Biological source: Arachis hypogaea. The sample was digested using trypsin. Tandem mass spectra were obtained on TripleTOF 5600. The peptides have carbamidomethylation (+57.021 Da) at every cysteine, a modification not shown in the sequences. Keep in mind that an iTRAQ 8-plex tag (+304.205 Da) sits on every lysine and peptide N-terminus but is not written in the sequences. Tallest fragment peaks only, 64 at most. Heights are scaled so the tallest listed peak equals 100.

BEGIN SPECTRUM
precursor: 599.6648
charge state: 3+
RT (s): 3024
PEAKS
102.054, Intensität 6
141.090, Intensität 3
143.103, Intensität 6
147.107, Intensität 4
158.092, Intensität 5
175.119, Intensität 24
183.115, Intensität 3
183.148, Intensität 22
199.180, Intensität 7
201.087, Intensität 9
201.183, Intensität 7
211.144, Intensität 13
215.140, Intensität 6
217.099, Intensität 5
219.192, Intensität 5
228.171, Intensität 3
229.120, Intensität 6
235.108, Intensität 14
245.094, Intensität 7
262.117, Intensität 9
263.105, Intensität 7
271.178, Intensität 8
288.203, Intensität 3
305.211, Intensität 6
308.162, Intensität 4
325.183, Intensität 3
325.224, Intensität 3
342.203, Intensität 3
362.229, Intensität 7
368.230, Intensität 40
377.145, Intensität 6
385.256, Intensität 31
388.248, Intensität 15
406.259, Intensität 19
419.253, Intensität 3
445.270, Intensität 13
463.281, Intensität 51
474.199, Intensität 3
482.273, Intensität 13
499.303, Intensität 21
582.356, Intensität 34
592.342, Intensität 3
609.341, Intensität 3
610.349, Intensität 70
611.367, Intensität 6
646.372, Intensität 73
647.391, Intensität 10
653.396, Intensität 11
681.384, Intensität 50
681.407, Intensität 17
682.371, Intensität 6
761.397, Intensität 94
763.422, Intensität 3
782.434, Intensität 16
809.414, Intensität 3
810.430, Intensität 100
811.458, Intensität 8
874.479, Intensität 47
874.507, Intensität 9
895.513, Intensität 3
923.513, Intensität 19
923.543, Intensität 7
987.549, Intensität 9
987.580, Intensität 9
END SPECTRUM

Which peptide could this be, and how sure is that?
1) TGFAELIDFNPIR | 0.99

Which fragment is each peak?
| m/z | ion |
|---|---|
| 810.430 | b5 |
| 761.397 | y6 |
| 646.372 | y5 |
| 610.349 | b3 |
| 463.281 | b2 |
| 681.384 | b4 |
| 874.479 | y7 |
| 368.230 | y3-NH3 |
| 582.356 | a3 |
| 385.256 | y3 |
| 175.119 | y1 |
| 183.148 | PI-CO internal |
| 499.303 | y4 |
| 923.513 | b6 |
| 406.259 | b1 |
| 782.434 | a5 |
| 445.270 | b2-H2O |
| 482.273 | y4-NH3 |
| 211.144 | PI internal |
| 653.396 | a4 |
| 201.087 | AE internal |
| 262.117 | FN internal |
| 271.178 | y2-NH3 |
| 102.054 | imm E |
| 229.120 | ID internal |
| 377.145 | DFN internal |
| 305.211 | whole tag |
| 158.092 | y1-NH3 |
| 592.342 | b3-H2O |
| 342.203 | LID internal |
| 895.513 | a6 |
| 288.203 | y2 |
| 474.199 | DFNP internal |

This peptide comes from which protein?
Galactokinase (Ahy_A01g001101, A0A445EM30), residues 220 to 232; the same sequence is also encoded elsewhere (other genes: 1).

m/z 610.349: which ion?
The signal at m/z 610.349 is annotated b3: the first 3 residues (TGF), charge 1+.

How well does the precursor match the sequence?
Calc. m/z 599.6665, error -2.8 ppm.

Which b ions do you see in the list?
b1, b2, b3, b4, b5 and b6.